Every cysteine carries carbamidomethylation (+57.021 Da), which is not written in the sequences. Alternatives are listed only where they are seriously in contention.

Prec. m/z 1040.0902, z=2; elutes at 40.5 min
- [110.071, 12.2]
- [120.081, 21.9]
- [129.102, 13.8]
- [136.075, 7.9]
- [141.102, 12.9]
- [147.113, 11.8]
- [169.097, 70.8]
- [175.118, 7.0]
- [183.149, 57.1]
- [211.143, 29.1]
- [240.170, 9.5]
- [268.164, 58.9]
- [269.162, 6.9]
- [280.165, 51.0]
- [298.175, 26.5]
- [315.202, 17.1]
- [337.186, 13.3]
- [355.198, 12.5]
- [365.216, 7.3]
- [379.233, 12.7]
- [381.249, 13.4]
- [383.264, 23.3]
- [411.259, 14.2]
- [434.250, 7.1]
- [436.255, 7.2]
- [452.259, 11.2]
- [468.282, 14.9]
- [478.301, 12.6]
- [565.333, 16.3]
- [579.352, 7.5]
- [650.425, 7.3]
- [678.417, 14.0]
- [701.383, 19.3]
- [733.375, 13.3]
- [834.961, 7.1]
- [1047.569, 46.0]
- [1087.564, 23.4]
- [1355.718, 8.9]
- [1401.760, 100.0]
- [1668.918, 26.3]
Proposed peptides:
  LSPIPAVPASVPLQAWHPAK (0.90)
Mods: none
Theoretical neutral mass: 2078.1677 Da
Explained intensity: 87%
Cleavages seen: 8 of 19
Taxon: Homo sapiens
Order not fixed by the main ion series: L1-P3, P5-A6, P8-V11, P12-W16, P18-A19
Ion assignments: [(110.071, "H immonium"), (129.102, "y1-H2O"), (141.102, "internal PA-CO"), (147.113, "y1"), (169.097, "internal PA"), (183.149, "internal PI-CO"), (211.143, "internal PI"), (268.164, "internal PAV"), (280.165, "b3-H2O"), (298.175, "b3"), (315.202, "y3"), (355.198, "internal VPAS"), (365.216, "internal PAVP"), (379.233, "internal PIPA"), (381.249, "internal IPAV"), (383.264, "a4"), (411.259, "b4"), (434.250, "y4-H2O"), (436.255, "internal PAVPA"), (452.259, "y4"), (478.301, "internal PIPAV"), (565.333, "internal PASVPL"), (579.352, "b6"), (650.425, "a7"), (678.417, "b7"), (701.383, "y13 2+"), (733.375, "internal PLQAWH"), (834.961, "y16 2+"), (1047.569, "y9"), (1401.760, "y13"), (1668.918, "y16")]

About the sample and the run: Organism of origin: Homo sapiens. Conditions of this sample: run type: fraction series; strain: HCCLM3; material: cells; health: hepatocellular carcinoma; method: Q Exactive, data-dependent LC-MS/MS. The method of fragmentation was HCD.